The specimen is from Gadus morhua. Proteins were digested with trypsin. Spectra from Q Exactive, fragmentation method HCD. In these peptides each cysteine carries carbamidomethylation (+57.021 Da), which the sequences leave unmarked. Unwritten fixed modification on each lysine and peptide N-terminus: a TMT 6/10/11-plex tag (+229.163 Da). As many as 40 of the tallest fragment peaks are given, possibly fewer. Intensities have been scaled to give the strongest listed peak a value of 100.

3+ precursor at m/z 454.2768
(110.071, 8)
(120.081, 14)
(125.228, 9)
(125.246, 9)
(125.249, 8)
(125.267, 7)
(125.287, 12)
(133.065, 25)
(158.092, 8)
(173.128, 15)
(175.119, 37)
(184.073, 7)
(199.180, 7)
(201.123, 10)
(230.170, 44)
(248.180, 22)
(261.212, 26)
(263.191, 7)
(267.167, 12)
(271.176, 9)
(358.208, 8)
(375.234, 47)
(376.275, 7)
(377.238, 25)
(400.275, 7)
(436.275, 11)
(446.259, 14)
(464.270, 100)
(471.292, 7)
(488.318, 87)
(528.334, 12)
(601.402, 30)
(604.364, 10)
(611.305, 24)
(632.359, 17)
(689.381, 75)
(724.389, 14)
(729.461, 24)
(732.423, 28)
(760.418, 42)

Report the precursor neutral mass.
1359.809 Da = 3 × (m/z − 1.00728).

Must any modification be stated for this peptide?
None to report.

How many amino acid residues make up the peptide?
A total of 11 residues.

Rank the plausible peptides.
  FSPAGAILSIR: 99%

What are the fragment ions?
- 175.119: y1
- 375.234: y3
- 488.318: y4
- 601.402: y5
- 729.461: y7
- 377.238: b1
- 464.270: b2
- 632.359: b4
- 689.381: b5
- 760.418: b6
- 158.092: y1-NH3
- 271.176: y2-NH3
- 358.208: y3-NH3
- 471.292: y4-NH3
- 446.259: b2-H2O
- 436.275: a2
- 604.364: a4
- 732.423: a6
- 173.128: int LS-CO
- 201.123: int LS
- 120.081: Imm-F
- 230.170: tag ion

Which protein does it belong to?
Polyadenylate-binding protein (A0A8C5A9R7), residues 31 to 41 (shared; other genes: 6).